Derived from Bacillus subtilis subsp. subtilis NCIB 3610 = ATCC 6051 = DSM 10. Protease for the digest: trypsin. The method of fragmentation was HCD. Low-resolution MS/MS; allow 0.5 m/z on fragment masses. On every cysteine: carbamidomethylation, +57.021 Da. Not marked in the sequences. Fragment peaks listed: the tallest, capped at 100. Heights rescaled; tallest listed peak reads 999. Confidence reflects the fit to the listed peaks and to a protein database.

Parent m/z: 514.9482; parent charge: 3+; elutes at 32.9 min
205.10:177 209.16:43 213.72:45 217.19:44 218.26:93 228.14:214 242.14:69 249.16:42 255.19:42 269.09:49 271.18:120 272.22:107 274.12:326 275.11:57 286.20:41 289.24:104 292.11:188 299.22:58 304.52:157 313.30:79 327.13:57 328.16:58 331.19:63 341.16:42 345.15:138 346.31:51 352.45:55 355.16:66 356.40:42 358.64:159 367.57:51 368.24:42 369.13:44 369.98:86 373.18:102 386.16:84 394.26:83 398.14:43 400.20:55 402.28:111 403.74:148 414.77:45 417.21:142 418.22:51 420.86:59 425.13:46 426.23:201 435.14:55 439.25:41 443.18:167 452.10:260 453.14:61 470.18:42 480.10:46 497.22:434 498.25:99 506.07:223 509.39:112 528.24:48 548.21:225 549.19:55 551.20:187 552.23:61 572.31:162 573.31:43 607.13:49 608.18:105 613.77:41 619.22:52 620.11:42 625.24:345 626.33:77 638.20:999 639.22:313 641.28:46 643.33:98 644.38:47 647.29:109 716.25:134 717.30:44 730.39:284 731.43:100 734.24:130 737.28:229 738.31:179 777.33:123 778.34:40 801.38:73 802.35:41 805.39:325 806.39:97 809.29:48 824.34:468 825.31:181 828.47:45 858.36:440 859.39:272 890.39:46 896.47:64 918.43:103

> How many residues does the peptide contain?
It contains 13 residues.

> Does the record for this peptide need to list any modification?
No, nothing to report.

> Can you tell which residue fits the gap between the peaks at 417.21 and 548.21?
A difference of 131.00 is observed; it matches methionine (M), residue mass 131.04.

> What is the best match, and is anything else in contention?
RFIMVSALQAHNR (99%)

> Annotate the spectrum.
289.24 y2+ | 358.64 b6-H2O++ | 369.98 y6++ | 394.26 b7-H2O++ | 400.20 b3-NH3+ | 417.21 b3+ | 418.22 b3+ 13C | 426.23 y3+ | 497.22 y4+ | 548.21 b4+ | 549.19 b4+ 13C | 625.24 y5+ | 626.33 y5+ 13C | 647.29 b5+ | 805.39 b7+ | 806.39 b7+ 13C | 896.47 y8+ | 918.43 b8+

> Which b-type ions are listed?
b3, b4, b5, b7 and b8.